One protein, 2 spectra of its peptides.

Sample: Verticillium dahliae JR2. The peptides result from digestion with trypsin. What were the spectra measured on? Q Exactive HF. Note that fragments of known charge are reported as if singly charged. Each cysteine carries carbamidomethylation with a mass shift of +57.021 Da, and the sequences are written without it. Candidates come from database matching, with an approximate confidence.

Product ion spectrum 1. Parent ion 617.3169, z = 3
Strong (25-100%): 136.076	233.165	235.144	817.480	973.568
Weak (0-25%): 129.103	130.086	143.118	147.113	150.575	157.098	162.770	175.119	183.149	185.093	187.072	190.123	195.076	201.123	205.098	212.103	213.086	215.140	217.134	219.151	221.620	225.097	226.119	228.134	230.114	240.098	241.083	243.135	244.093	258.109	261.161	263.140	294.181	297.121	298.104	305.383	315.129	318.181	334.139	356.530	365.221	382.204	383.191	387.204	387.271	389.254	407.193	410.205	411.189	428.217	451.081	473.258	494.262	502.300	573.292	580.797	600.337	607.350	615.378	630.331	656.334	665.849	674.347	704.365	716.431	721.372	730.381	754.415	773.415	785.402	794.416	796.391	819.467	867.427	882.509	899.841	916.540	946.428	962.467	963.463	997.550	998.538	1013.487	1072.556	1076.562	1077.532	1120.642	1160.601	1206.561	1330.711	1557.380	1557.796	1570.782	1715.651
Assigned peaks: y1+ = 147.11, y2+ = 294.18, y3+ = 365.22, y4+ = 494.26, y5+ = 607.35, y6+ = 754.42, y7+ = 882.51, y8+ = 997.55, y9+ = 1160.60, y9++ = 580.80, y11+ = 1330.71, y11++ = 665.85, y12++ = 730.38, y13++ = 794.42, b2+ = 263.14, y1-H2O+ = 129.10, y1-NH3+ = 130.09, y12-H2O++ = 721.37, y13-NH3+ = 1570.78, y13-H2O++ = 785.40, a2+ = 235.14, int(EG) = 187.07, int(LE-CO) = 215.14, int(VQ) = 228.13, int(QE-CO) = 230.11, int(FL-CO) = 233.17, int(QE-H2O) = 240.10, int(LE) = 243.14, int(QE) = 258.11, int(FL) = 261.16, int(QEG-H2O) = 297.12, int(QEG) = 315.13, int(KFL) = 389.25, int(YDK) = 407.19, int(QEGI) = 428.22, imm. Y = 136.08
Plausible peptides: {"YVQEGIYDKFLEAFK": "99%"}

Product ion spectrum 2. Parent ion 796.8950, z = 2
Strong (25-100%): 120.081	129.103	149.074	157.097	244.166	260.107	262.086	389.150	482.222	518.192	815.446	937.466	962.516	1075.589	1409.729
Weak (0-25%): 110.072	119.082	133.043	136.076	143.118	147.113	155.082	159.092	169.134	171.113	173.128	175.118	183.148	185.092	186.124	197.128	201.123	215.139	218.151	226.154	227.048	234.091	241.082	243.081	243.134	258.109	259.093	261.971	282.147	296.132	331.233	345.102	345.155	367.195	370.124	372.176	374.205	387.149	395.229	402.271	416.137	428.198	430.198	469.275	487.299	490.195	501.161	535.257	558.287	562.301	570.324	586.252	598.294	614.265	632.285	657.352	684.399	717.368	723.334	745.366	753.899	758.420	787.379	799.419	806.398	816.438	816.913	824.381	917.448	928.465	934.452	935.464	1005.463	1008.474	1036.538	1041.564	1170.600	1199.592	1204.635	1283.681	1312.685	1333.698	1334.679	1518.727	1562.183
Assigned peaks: y1+ = 147.11, y2+ = 218.15, y3+ = 331.23, y4+ = 402.27, y5+ = 562.30, y7+ = 758.42, y8+ = 815.45, y9+ = 962.52, y10+ = 1075.59, y11+ = 1204.64, y12+ = 1333.70, b2+ = 260.11, b3+ = 389.15, b4+ = 518.19, y1-H2O+ = 129.10, y2-NH3+ = 201.12, b2-NH3+ = 243.08, b4-NH3+ = 501.16, a4+ = 490.20, int(EEI) = 372.18, int(QEE) = 387.15, int(PVCA) = 428.20, imm. F = 120.08, imm. C(cam) = 133.04
Plausible peptides: {"MQEEIFGPVCAIAK": "99%"}

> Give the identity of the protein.
Aldehyde dehydrogenase (BJF96_g7982, A0A2J8BVM0).

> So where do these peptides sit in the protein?
YVQEGIYDKFLEAFK (305-319), MQEEIFGPVCAIAK (392-405).

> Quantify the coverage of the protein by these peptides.
Out of 496 residues, 29; that is 6%.